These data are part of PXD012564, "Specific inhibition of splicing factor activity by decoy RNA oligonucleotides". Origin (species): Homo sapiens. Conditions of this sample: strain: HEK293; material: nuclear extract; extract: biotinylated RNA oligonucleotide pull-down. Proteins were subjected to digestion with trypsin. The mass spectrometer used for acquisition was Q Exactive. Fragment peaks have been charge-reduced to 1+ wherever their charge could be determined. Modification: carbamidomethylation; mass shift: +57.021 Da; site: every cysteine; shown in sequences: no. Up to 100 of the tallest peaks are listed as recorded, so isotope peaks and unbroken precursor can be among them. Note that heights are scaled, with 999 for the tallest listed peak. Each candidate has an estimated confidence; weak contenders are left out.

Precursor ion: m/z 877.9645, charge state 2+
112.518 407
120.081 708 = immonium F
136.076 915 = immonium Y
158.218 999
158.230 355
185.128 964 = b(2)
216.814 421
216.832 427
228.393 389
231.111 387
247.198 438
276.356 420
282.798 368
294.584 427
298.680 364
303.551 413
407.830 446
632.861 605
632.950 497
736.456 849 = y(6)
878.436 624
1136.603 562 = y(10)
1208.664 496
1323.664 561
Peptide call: IAFTDADDVAILTYVK
Certainty: about even